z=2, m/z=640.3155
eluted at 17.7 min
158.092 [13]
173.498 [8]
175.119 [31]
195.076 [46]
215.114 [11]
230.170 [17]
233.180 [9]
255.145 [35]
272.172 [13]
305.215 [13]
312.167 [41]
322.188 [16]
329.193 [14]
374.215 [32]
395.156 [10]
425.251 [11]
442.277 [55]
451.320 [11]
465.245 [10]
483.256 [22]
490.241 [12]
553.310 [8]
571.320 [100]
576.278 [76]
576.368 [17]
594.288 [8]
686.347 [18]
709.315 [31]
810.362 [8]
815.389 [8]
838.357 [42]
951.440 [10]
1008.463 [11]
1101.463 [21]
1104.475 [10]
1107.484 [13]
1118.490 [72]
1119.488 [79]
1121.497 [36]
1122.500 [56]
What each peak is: [(175.119, "y1"), (272.172, "y2"), (329.193, "y3"), (442.277, "y4"), (571.320, "y5"), (686.347, "y6"), (815.389, "y7"), (465.245, "b1"), (594.288, "b2"), (709.315, "b3"), (838.357, "b4"), (951.440, "b5"), (1008.463, "b6"), (158.092, "y1-NH3"), (255.145, "y2-NH3"), (312.167, "y3-NH3"), (425.251, "y4-NH3"), (553.310, "y5-H2O"), (576.278, "b2-H2O"), (810.362, "a4"), (305.215, "tag ion")]
Proposed peptides:
1) (+304.21)-C(+57.02)EDELGPR (prob. 99%)
Molecular formula: C46[13C]7H87N13[15N]2O19S; Monoisotopic mass: 1278.6199 Da; Mass error: -2.7 ppm; Bonds covered: 7 of 7; Species: Rattus norvegicus; Neutral mass: 1278.616 Da; Order not shown by the fragments: none

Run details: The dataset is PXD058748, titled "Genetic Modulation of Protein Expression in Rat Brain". Organism of origin: Rattus norvegicus. Experimental condition: material: whole brain. For digestion, trypsin was used. The instrument was Orbitrap Fusion, and the fragmentation method was HCD.